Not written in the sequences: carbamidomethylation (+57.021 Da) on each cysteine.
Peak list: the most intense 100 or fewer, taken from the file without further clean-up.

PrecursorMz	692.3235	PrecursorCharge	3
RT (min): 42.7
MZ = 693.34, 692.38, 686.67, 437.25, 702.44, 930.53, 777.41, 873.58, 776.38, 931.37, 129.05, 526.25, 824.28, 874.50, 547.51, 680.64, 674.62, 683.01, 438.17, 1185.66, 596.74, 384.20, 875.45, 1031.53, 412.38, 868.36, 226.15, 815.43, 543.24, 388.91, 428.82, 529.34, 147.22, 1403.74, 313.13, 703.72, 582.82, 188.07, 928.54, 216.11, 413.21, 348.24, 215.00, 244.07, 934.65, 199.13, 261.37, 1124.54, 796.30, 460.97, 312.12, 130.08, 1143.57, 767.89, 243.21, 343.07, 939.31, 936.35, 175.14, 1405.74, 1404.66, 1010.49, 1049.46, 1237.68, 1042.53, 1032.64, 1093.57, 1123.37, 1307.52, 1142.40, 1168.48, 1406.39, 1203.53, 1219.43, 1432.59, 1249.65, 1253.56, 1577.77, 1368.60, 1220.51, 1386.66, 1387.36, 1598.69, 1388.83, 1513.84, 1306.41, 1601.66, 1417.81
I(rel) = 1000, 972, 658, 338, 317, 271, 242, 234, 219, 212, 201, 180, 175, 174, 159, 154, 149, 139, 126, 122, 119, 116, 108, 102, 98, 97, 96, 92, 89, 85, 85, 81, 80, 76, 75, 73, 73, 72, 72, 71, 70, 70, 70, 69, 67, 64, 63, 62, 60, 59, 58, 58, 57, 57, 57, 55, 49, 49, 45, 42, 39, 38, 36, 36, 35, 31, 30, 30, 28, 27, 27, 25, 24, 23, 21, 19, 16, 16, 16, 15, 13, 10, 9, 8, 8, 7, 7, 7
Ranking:
#1 QSNVDKPDCTGPPMSLSNK	near certain
Molecular formula: C84H139N25O32S2
Theoretical neutral mass: 2073.9459 Da
Precursor mass error: +1.3 ppm
Backbone bonds with an ion: 11 of 18
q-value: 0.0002
Precursor neutral mass: 2073.949 Da
Order not shown by the fragments: Q1-S2, D5-K6, P7-D8, T10-G11, P13-L16
Annotated peaks: 686.67: precursor-H2O(3+), 437.25: y8(2+), 702.44: y13(2+), 930.53: y9 or y17(2+), 873.58: y8 or y16(2+), 776.38: y7, 129.05: y1-H2O, 526.25: b5-H2O, 824.28: y15(2+), 596.74: y11(2+), 1031.53: y10, 388.91: y7(2+), 147.22: y1, 1403.74: y13, 313.13: b3-NH3, 582.82: y16(3+), 188.07: a2, 216.11: b2, 348.24: y3, 244.07: y2-NH3, 199.13: b2-NH3, 261.37: y2, 312.12: b3-H2O, 243.21: y2-H2O, 1404.66: y13 M+1, 1032.64: y10 M+1

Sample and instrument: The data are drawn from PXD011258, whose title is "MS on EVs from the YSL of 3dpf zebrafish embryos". The sample material stems from Danio rerio. Conditions of this sample: material: extracellular vesicles. Proteins were subjected to digestion with trypsin. The spectra come from LTQ Orbitrap, and fragmentation was by HCD. Fragment masses are of low resolution, good to about 0.5 m/z.